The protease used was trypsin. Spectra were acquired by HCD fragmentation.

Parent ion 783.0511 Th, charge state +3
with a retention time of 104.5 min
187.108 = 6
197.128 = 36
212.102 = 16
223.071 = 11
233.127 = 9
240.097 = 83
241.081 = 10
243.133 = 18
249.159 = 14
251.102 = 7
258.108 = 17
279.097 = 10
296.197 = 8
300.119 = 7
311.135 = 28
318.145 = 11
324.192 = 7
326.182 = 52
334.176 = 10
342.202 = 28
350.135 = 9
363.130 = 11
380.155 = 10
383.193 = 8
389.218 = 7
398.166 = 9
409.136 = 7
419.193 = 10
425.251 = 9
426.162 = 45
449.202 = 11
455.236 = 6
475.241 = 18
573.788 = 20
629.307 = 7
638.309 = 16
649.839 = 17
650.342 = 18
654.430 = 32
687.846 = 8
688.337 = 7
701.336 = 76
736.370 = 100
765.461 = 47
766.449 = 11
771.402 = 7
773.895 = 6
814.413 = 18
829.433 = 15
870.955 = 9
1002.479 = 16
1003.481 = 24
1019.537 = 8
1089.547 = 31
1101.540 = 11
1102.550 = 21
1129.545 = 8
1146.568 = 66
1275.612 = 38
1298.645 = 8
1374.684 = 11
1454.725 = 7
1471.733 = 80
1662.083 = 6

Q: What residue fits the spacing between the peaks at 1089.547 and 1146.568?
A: The separation is 57.021, consistent with glycine (G) at residue mass 57.021.

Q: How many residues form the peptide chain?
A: A total of 20 residues.

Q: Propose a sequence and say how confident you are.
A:
- EQADYIGVPVEGPYKPEHYR, 99%

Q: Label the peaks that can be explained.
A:
y3 475.241
y5 701.336
y6 829.433
y8 1089.547
y9 1146.568
y9^2 573.788
y10 1275.612
y10^2 638.309
y11 1374.684
y11^2 687.846
y12 1471.733
y12^2 736.370
y14^2 814.413
y15^2 870.955
b2 258.108
y9-17 1129.545
y10-18^2 629.307
b2-18 240.097
b2-17 241.081
b3-18 311.135
b4-18 426.162
VP internal 197.128
DY-28 internal 251.102
DY internal 279.097
VPV internal 296.197
GPY internal 318.145
YIG internal 334.176
ADY internal 350.135
PVEG internal 383.193
PYK internal 389.218
DYIG internal 449.202

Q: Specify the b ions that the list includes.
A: b2.

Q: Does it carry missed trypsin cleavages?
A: It has none.

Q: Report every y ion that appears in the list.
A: y3, y5, y6, y8, y9, y10, y11, y12, y14 and y15.

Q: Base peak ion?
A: For m/z 736.370, the assignment is y12^2: the last 12 residues (PVEGPYKPEHYR), charge 2+.